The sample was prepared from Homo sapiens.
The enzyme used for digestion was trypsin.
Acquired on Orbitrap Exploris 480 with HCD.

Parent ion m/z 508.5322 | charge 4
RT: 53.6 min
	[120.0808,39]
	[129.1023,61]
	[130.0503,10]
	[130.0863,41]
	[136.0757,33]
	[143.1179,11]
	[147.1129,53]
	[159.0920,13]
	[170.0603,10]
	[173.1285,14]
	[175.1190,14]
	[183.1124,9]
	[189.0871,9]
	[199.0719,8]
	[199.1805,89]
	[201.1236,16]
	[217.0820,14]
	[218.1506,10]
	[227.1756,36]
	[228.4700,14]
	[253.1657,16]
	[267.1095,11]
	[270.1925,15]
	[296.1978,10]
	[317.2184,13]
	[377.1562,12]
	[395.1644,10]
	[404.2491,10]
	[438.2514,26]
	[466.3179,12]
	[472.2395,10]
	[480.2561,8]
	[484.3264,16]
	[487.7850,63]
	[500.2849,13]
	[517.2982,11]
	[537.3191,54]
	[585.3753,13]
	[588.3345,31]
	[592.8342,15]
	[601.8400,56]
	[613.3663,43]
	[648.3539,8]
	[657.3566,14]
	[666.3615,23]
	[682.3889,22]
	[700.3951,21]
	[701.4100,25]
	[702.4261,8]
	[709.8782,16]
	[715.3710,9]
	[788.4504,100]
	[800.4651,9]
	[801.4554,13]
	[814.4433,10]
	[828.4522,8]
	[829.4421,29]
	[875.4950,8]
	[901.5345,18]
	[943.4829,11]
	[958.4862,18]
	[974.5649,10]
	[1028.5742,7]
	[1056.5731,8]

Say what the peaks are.
- 129.1023: y1-H2O
- 130.0863: y1-NH3
- 147.1129: y1
- 189.0871: int ES-CO
- 199.0719: int ES-H2O
- 217.0820: int ES
- 253.1657: b2-NH3
- 270.1925: b2
- 317.2184: y3
- 404.2491: y4
- 438.2514: y8++
- 466.3179: b4-H2O
- 484.3264: b4
- 487.7850: y9++
- 500.2849: int RITE
- 537.3191: y10++
- 585.3753: a5
- 592.8342: y11-H2O++
- 601.8400: y11++
- 613.3663: b5
- 657.3566: y12-H2O++
- 666.3615: y12++
- 682.3889: b6-H2O
- 700.3951: b6
- 709.8782: y13++
- 814.4433: b14++
- 829.4421: b7
- 875.4950: y8
- 958.4862: b8
- 974.5649: y9

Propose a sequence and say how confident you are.
LRITESEEVVSREVSGIK
ID confidence: 99%
Also possible: -

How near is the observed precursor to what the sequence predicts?
Since the calculated m/z is 508.5325, the error works out to -0.5 ppm.

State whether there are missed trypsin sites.
The missed-cleavage count is 2, with no cut after R2 and R12.